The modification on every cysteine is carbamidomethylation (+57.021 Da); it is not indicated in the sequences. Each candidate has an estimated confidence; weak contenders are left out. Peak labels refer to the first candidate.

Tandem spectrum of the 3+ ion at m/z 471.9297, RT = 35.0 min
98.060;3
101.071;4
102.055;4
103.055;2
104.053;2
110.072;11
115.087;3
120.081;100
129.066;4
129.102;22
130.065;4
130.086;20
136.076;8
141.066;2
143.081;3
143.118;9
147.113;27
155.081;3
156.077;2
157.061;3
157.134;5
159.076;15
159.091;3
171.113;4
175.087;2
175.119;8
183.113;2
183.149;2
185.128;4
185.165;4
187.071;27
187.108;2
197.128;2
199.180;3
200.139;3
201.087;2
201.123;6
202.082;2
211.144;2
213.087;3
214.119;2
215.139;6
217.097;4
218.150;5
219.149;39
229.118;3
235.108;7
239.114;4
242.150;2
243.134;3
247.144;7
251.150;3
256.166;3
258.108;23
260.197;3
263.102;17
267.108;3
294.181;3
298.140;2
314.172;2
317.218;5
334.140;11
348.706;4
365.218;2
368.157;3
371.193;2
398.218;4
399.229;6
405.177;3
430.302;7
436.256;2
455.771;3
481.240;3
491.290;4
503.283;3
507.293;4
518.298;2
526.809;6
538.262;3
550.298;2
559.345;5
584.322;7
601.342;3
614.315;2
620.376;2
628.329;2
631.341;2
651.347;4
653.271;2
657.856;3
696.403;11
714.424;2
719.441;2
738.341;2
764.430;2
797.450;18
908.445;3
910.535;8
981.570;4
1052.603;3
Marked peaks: y1+ +K 147.11, y2+ +I 260.20, y3+ +G 317.22, y4+ +L 430.30, y5+ +E 559.35, y6+ +H 696.40, y6++ 348.71, y7+ +T 797.45, y7++ 399.23, y8+ +L 910.54, y8++ 455.77, y9+ +A 981.57, y9++ 491.29, y10+ +A 1052.60, y10++ 526.81, y11++ +D 584.32, y12++ +F 657.86, b2+ +VF 247.14, y1-H2O+ 129.10, y1-NH3+ 130.09, y10-NH3++ 518.30, a2+ 219.15, internal AA-CO 115.09, internal AA 143.08, internal LG-CO 143.12, internal AL-CO 157.13, internal DA-CO 159.08, internal LG 171.11, internal AL 185.13, internal DA 187.07, internal LT-H2O 197.13, internal LT 215.14, internal FD-CO 235.11, internal TH 239.11, internal EL 243.13, internal AAL 256.17, internal DAA 258.11, internal FD 263.10, internal HE 267.11, internal FDA 334.14, internal THE 368.16, internal DAAL 371.19, internal FDAA 405.18, internal LTHE 481.24, imm E 102.06, imm H 110.07, imm F 120.08
Rank 1: VFDAALTHELGIK, confident
Mass error: +0.6 ppm; Explained intensity: 76%; Source protein: Imidazolonepropionase (hutI, B6ERX5); Species: Aliivibrio salmonicida; Neutral mass: 1412.767 Da

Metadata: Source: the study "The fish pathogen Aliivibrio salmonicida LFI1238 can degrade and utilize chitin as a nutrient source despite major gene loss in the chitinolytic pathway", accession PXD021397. In terms of species, the sample is from Aliivibrio salmonicida LFI1238. Sample conditions: strain: LFI1238; medium: minimal medium with 1% beta-chitin as sole carbon source; time: mid-exponential phase. The protease here was trypsin. Spectra from Q Exactive, fragmentation method HCD.